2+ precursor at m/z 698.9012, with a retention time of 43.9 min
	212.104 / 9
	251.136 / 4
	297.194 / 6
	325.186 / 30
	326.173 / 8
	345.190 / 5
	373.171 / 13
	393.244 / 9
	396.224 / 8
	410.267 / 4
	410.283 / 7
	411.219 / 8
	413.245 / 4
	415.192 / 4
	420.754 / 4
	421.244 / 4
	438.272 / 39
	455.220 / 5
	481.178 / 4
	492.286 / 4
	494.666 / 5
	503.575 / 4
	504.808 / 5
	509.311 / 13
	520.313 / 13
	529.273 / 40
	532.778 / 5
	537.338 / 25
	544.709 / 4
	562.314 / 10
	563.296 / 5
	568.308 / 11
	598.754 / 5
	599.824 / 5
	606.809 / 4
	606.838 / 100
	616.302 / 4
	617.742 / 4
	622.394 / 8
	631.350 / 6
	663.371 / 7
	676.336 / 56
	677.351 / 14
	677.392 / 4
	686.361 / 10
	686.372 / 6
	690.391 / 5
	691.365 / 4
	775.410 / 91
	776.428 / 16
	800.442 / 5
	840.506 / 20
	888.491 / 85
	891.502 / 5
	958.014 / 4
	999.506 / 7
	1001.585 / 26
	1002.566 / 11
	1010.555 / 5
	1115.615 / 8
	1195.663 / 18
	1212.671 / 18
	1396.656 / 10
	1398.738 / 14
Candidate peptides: {"AIPNLLVFRPADA": "99%"}
Modified residues: none | Calculated monoisotopic mass: 1395.7874 Da | Precursor mass error: +0.3 ppm | Intensity explained: 66% | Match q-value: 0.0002 | Organism: Caulobacter vibrioides | Measured neutral mass: 1395.788 Da | Specificity: one end was not made by the enzyme | Order not fixed by the main ion series: P10-A13
Matched peaks: 212.104: internal PN | 325.186: internal IPN | 373.171: y4 | 396.224: b4 | 438.272: internal IPNL | 492.286: b5-NH3 | 509.311: b5 | 529.273: y5 | 537.338: internal PNLLV | 606.838: y11²⁺ | 622.394: b6 | 663.371: y12²⁺ | 676.336: y6 | 690.391: precursor-NH3²⁺ | 775.410: y7 | 888.491: y8 | 1001.585: y9 | 1115.615: y10 | 1195.663: y11-NH3 | 1212.671: y11

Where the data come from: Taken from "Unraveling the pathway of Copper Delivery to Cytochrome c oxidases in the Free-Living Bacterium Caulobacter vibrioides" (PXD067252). The sample originates from Caulobacter vibrioides NA1000. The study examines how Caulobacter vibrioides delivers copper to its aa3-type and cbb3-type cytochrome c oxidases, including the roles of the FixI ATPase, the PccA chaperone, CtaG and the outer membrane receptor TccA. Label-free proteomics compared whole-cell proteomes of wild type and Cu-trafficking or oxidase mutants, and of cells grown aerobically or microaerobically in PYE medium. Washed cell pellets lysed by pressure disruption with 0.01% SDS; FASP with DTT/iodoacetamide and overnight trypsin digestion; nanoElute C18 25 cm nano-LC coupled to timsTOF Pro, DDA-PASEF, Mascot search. The sample: strain: NA1000; material: whole cells. Proteins were proteolysed with trypsin. Tandem mass spectra were obtained on timsTOF Pro.